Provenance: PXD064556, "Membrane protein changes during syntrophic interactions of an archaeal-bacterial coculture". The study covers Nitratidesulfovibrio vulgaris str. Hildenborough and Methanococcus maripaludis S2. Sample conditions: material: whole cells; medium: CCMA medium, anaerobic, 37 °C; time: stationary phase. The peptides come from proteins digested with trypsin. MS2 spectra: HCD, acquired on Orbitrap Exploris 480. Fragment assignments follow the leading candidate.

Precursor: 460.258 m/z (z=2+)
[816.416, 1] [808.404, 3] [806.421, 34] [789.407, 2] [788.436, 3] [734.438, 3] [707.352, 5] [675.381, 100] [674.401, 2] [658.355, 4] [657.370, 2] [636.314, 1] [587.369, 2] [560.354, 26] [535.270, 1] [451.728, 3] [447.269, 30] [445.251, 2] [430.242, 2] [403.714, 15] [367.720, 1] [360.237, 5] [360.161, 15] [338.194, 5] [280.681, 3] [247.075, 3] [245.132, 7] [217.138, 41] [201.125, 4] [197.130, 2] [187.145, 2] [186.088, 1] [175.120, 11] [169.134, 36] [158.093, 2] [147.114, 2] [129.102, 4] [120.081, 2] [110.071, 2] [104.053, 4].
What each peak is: immonium M = 104.053; y1-NH3 = 158.093; y1 = 175.120; internal-IS = 201.125; a2 = 217.138; b2 = 245.132; internal-MD = 247.075; y5 2+ = 280.681; y6 2+ = 338.194; b3 = 360.161; y3 = 360.237; y7 2+ = 403.714; y4-NH3 = 430.242; y4 = 447.269; y5 = 560.354; y6-H2O = 657.370; y6-NH3 = 658.355; y6 = 675.381; y7 = 806.421
Best hit: LMDISGKR (confident, 99%)
PTMs: none | Calculated mass: 918.4957 Da | Intensity explained: 80% | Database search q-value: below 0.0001 | Source protein: Uncharacterized protein (DVU_1005, Q72DC4) | Species: Nitratidesulfovibrio vulgaris | Measured neutral mass: 918.501 Da
Looks chimeric with: ITATTAMGR, 2+, precursor 461.25. Ions: y5 = 535.270; y6 = 636.314; y7 = 707.352; y8 = 808.404